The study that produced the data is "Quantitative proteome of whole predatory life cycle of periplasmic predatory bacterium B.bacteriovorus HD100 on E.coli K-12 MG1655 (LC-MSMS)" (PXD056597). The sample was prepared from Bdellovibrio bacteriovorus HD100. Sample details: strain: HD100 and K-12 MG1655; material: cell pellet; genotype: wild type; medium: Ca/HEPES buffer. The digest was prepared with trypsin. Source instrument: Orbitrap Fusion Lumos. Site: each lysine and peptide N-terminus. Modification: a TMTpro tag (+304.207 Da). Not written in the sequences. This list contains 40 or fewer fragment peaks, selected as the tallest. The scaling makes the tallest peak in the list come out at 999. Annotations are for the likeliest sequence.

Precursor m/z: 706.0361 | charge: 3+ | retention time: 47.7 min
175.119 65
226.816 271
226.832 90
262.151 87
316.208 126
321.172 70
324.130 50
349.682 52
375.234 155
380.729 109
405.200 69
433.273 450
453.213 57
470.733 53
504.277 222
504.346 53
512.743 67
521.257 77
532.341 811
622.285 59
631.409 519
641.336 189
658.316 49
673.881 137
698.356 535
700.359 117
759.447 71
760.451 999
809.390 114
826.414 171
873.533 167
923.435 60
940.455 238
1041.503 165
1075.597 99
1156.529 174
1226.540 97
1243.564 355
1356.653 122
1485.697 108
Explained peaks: [(175.119, "y1 +R"), (262.151, "y2 +S"), (375.234, "y3 +I"), (504.277, "y4 +E"), (641.336, "y5 +H"), (321.172, "y5^2"), (698.356, "y6 +G"), (349.682, "y6^2"), (826.414, "y7 +Q"), (940.455, "y8 +N"), (470.733, "y8^2"), (1041.503, "y9 +T"), (521.257, "y9^2"), (1156.529, "y10 +D"), (1243.564, "y11 +S"), (622.285, "y11^2"), (1356.653, "y12 +L"), (1485.697, "y13 +E"), (433.273, "b1 +Q"), (532.341, "b2 +V"), (631.409, "b3 +V"), (760.451, "b4 +E"), (873.533, "b5 +L"), (1075.597, "b7 +SD"), (809.390, "y7-NH3"), (405.200, "y7-NH3^2"), (923.435, "y8-NH3"), (512.743, "y9-NH3^2"), (1226.540, "y11-NH3"), (504.346, "a2"), (700.359, "precursor-NH3^3"), (324.130, "int GHE")]
Hits:
1. QVVELSDTNQGHEISR - 0.99
PTMs: only the fixed ones; Elemental formula: C82[13C]7H147N25[15N]2O32; Monoisotopic mass: 2115.0881 Da; Precursor error: -0.8 ppm; Backbone bonds with an ion: 15 of 15; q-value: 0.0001; Precursor neutral mass: 2115.086 Da; Order not shown by the fragments: none